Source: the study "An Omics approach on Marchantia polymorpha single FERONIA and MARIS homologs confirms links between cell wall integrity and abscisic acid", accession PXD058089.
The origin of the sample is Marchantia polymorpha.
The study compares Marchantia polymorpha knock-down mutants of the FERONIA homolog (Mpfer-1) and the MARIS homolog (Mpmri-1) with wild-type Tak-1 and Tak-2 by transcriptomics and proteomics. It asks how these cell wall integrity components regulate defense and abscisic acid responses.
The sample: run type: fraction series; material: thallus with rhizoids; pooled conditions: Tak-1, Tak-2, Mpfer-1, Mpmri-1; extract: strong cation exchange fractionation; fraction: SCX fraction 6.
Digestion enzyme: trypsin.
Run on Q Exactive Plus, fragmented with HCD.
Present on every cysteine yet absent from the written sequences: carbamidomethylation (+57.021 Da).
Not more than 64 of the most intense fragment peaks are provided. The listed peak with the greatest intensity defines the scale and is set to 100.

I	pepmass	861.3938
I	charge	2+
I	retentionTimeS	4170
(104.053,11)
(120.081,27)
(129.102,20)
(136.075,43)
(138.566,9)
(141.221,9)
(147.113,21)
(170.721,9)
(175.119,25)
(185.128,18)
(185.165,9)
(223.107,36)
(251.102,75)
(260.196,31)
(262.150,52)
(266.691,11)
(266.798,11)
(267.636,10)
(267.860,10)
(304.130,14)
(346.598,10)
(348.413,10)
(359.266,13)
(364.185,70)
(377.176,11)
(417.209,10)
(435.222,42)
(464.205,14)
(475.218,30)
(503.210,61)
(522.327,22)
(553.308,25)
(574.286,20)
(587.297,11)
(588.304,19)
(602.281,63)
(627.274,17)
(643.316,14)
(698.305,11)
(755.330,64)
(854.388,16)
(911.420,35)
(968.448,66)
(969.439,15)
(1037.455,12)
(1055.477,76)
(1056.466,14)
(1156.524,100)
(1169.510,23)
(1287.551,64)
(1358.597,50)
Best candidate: SYLAMTSGGVGAYSDSR
Confidence: secure
Modifications: none; Chemical formula: C72H112N20O27S; Precursor mass error: +0.2 ppm; Explained intensity: 64%; Backbone bonds with an ion: 15 of 16; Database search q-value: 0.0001; Species: Marchantia polymorpha; Residues the ladder does not order: S1-Y2
Annotation:
175.12 → y1
262.15 → y2
377.18 → y3
464.21 → y4
627.27 → y5
698.31 → y6
755.33 → y7
854.39 → y8
911.42 → y9
968.45 → y10
1055.48 → y11
1156.52 → y12
1287.55 → y13
1358.60 → y14
251.10 → b2
364.19 → b3
435.22 → b4
1037.46 → y11-H2O
417.21 → b4-H2O
223.11 → a2
185.13 → internal LA
304.13 → internal AMT
104.05 → immonium M
136.08 → immonium Y